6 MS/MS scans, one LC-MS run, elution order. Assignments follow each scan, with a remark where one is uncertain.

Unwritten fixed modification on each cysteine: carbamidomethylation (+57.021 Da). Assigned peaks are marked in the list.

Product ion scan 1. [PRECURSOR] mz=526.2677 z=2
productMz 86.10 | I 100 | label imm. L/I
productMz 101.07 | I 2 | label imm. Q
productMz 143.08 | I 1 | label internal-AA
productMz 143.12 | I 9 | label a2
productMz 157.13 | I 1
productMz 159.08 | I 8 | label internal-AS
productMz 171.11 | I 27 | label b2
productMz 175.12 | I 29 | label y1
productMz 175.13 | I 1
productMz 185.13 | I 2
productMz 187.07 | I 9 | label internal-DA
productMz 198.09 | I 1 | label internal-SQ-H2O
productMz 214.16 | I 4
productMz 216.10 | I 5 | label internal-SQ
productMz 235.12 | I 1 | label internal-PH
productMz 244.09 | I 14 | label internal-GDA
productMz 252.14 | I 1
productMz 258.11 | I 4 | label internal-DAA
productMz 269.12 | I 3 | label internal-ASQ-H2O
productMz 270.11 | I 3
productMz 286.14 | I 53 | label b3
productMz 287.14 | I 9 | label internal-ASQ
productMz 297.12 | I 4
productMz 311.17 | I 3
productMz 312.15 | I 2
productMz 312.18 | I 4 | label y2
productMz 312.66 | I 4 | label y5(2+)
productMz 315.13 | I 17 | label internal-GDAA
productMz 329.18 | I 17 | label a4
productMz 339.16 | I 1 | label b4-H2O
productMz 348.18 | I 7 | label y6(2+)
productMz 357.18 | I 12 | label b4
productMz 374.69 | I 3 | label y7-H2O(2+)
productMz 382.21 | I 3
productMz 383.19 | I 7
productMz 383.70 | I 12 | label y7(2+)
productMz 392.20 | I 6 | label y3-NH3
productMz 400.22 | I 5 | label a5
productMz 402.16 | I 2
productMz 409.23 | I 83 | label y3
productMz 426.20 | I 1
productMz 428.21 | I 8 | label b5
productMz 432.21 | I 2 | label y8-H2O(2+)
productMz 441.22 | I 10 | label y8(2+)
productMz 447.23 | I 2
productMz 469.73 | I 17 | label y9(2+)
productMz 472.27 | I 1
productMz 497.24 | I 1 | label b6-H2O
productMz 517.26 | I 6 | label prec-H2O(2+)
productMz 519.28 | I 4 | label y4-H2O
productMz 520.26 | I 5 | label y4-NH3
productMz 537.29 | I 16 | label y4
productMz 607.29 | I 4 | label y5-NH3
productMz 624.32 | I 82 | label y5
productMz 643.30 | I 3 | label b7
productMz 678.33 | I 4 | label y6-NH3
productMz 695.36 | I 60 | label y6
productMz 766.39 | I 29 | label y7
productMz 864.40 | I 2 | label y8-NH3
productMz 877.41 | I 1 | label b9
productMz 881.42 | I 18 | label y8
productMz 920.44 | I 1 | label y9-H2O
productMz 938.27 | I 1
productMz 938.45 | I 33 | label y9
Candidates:
* LGDAASQPHR: 99%
Elemental formula: C43H70N16O15 | Share of listed intensity explained: 95% | Bond coverage: 9 of 9 | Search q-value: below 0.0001 | Source protein: Energy-dependent translational throttle protein EttA (ettA, Q9HVJ1)

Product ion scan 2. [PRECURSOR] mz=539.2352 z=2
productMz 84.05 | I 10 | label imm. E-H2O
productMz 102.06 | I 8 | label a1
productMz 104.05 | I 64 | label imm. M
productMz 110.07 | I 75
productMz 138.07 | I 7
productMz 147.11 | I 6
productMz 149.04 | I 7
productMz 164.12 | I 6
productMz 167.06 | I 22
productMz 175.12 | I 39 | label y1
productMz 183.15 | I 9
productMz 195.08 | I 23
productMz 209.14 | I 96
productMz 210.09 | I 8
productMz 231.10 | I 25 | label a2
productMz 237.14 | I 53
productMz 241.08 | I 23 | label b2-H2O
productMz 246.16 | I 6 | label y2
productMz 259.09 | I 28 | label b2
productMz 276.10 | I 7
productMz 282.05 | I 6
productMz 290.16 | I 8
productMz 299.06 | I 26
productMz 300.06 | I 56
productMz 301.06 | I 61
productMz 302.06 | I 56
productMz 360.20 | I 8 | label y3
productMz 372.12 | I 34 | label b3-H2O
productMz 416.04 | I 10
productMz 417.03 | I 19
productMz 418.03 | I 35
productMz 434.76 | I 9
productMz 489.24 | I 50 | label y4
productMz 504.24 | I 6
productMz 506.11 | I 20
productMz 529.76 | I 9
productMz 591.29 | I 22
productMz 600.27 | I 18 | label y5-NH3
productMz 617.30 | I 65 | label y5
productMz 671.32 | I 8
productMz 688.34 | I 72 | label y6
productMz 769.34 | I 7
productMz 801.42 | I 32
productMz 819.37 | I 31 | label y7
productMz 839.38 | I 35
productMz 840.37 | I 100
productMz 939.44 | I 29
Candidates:
* EEMAQENAR: 99%
Elemental formula: C41H68N14O18S | Share of listed intensity explained: 36% | Bond coverage: 7 of 8 | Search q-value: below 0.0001 | Source protein: Cysteine desulfurase IscS (iscS, Q9HXI8)

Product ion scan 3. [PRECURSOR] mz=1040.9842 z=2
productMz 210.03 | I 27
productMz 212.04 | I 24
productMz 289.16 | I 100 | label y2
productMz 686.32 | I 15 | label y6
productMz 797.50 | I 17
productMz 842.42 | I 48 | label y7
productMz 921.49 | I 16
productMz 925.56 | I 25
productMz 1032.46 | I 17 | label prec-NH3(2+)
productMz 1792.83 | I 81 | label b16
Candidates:
* LGGQPVEWPCDRPQGDNR: 60%
* none of these: 40%

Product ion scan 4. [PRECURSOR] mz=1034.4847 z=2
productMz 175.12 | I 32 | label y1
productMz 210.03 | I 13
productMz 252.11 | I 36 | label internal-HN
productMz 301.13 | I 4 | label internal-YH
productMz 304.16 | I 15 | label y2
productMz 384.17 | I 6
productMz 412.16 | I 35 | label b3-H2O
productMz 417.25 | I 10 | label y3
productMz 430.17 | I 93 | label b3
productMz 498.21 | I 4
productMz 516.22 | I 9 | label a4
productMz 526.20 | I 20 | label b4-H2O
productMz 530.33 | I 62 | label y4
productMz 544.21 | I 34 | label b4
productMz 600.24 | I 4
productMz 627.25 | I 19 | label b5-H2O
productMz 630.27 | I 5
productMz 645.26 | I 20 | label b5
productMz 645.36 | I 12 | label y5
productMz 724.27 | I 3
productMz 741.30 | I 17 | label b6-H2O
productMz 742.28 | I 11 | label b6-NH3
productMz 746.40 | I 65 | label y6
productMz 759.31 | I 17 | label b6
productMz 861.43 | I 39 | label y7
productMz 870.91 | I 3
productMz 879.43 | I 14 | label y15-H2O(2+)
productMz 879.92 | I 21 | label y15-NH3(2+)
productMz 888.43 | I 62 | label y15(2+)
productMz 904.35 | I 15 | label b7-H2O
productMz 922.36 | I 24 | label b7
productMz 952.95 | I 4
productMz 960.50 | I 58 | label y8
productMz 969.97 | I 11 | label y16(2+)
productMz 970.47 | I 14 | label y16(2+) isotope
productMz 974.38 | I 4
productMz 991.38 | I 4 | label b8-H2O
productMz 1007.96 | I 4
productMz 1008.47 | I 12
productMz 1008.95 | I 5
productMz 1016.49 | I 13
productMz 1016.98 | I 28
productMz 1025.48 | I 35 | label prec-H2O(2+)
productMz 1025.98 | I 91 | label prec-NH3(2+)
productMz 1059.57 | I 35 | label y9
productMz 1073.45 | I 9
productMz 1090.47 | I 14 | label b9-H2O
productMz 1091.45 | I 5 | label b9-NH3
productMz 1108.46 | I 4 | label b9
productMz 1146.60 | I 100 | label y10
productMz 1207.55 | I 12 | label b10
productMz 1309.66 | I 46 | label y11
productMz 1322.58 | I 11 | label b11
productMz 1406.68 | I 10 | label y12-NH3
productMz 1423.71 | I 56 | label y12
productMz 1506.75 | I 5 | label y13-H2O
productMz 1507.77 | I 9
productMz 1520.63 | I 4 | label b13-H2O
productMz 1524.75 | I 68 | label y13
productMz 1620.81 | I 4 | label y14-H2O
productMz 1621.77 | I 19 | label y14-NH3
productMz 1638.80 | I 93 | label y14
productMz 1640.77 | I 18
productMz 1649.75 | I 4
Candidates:
* EYHNTNYSVVDTDLIER: 99%
Elemental formula: C89H134N24O33 | Share of listed intensity explained: 90% | Bond coverage: 16 of 16 | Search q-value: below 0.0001 | Source protein: L-ornithine N(5)-monooxygenase (pvdA, Q51548)

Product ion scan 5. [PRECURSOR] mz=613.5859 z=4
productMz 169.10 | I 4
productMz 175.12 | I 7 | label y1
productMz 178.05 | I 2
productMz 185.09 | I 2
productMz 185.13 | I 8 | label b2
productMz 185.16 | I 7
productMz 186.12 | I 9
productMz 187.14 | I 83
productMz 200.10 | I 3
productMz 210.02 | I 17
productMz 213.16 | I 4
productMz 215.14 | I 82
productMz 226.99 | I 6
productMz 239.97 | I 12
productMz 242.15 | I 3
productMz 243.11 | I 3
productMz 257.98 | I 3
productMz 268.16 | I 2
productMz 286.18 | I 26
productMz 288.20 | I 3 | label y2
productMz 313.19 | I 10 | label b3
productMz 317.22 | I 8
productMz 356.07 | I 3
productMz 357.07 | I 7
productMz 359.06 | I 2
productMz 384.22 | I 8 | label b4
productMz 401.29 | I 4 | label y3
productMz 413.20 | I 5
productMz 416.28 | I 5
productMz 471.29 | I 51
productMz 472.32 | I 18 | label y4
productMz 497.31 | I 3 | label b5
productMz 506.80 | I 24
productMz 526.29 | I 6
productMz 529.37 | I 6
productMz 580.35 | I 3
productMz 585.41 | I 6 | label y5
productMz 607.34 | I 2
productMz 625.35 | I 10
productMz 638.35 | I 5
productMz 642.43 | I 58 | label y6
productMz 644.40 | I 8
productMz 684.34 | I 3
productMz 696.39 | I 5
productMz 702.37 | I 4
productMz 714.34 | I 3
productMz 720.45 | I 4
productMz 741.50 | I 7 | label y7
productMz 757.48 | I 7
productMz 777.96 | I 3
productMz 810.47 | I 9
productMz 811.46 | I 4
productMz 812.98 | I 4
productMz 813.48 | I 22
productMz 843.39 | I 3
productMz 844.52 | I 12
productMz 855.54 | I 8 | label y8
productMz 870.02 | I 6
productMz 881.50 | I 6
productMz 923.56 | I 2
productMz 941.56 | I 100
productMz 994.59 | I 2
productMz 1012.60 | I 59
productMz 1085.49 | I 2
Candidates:
* ALQAIEGLKGDNEEQNVGIALLR: 99%
Elemental formula: C105H179N31O36 | Share of listed intensity explained: 17% | Bond coverage: 12 of 22 | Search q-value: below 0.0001 | Source protein: Chaperonin GroEL (groEL, P30718)

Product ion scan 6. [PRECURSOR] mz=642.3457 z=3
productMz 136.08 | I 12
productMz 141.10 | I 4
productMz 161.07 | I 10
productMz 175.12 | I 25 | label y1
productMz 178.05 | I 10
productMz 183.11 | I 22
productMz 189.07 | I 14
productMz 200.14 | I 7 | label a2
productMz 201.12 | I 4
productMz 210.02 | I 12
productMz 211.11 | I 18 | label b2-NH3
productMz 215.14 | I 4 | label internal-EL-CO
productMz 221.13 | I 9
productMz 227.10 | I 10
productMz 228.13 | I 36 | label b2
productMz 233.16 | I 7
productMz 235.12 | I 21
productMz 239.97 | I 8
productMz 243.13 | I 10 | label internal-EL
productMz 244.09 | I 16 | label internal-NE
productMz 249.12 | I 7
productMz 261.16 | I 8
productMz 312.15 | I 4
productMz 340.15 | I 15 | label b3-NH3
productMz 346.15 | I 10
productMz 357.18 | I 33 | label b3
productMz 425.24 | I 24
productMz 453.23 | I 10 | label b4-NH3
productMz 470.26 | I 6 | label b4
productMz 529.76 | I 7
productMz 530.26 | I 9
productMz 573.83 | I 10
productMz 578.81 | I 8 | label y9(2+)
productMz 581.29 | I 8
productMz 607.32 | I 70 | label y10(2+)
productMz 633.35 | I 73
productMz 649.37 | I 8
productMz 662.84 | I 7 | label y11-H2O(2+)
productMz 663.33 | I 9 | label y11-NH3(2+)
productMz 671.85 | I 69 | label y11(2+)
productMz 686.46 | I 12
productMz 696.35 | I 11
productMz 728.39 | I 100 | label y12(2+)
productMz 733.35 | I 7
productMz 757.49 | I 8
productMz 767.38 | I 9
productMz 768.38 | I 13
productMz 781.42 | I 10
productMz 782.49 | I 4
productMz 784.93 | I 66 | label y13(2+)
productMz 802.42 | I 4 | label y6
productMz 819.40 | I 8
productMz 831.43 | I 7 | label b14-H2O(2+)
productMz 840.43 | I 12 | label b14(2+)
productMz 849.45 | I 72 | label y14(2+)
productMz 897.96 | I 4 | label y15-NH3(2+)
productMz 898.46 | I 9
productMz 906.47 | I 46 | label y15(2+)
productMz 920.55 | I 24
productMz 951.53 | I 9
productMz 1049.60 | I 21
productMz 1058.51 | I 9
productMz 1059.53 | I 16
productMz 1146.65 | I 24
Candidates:
* LNELLEGPTRELWQAR: 99%
Elemental formula: C85H137N25O26 | Share of listed intensity explained: 57% | Bond coverage: 10 of 15 | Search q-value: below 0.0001 | Source protein: NAD-specific glutamate dehydrogenase (gdhB, Q9HZE0)

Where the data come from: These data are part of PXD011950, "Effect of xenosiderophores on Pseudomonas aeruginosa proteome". The sample derives from Pseudomonas aeruginosa PAO1. Sample conditions: strain: PAO1; material: cell lysate; medium: iron-starvation medium. The protein sample was treated with trypsin for digestion. Instrument | Q Exactive.